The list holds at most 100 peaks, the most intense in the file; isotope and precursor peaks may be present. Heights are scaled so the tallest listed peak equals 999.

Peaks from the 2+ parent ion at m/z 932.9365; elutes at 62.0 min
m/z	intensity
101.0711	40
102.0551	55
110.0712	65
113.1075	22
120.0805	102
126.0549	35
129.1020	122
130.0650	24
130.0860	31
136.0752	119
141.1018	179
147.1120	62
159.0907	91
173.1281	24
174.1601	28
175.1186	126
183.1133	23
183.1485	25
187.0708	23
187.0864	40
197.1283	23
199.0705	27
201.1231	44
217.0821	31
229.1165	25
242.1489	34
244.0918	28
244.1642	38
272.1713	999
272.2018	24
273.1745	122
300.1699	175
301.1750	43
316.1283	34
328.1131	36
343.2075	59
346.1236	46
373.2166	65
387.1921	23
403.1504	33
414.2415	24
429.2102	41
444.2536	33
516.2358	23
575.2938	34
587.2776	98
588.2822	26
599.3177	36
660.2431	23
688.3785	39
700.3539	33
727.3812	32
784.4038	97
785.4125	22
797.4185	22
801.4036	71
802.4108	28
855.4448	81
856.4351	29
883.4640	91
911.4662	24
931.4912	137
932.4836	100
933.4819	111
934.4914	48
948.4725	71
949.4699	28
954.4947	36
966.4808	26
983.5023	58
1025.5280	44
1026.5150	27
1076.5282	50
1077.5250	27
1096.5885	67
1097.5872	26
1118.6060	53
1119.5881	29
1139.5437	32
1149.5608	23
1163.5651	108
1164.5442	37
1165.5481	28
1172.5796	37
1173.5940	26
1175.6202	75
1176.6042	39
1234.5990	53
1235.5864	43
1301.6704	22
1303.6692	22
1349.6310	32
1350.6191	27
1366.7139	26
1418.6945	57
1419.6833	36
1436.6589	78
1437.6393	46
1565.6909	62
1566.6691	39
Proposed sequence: IWESDSNEFSVIADPR
Assignment confidence: 75%
Alternatives: none
Neutral mass: 1863.858 Da
Peak labels: 175.1186 y(1)+, 272.1713 y(2)+, 387.1921 y(3)+, 1234.5990 y(11)+, 1349.6310 y(12)+, 1436.6589 y(13)+, 1565.6909 y(14)+, 300.1699 b(2)+, 429.2102 b(3)+, 516.2358 b(4)+, 102.0551 imm. E, 120.0805 imm. F, 159.0907 imm. W, 273.1745 y(2)+ isotope, 301.1750 b(2)+ isotope

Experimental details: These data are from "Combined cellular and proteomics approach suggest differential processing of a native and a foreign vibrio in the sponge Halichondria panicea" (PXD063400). Experimental condition: organism: Halichondria panicea; material: dissociated sponge cells. The digesting enzyme was trypsin. For these measurements the instrument was Q Exactive Plus and fragmentation was done by HCD.